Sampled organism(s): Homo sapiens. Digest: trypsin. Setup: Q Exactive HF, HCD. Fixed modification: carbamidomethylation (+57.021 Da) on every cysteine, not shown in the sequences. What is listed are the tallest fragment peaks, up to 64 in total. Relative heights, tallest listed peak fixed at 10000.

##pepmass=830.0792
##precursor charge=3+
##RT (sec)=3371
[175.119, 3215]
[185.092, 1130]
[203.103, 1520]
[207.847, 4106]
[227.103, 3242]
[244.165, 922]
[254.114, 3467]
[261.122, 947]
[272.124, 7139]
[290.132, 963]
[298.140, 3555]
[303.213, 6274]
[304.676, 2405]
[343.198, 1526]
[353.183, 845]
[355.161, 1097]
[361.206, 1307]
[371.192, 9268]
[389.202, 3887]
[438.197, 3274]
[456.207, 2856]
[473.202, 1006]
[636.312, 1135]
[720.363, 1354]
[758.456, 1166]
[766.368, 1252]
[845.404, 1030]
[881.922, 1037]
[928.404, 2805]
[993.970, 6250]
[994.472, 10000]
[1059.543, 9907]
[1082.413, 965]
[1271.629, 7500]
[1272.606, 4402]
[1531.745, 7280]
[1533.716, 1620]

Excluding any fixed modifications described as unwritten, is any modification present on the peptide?
No, there is none to report.

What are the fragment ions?
- y18^2 13C, 994.47
- y9, 1059.54
- b4-18, 371.19
- y11, 1271.63
- y13, 1531.75
- b3-18, 272.12
- y2, 303.21
- y18^2, 993.97
- b4, 389.20
- int(PEA), 298.14
- int(PE), 227.10
- y1, 175.12
- int(PEAGT), 456.21
- b2, 203.10
- y6, 720.36
- a4, 361.21
- y13^2, 766.37
- y11^2, 636.31
- b2-18, 185.09
- int(PEAG), 355.16
- y15^2, 845.40
- int(PYPD), 473.20
- b3, 290.13
- int(PY), 261.12

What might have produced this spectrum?
TTSVIPEAGTPYPDPLEQSSDKR
Reliability: firm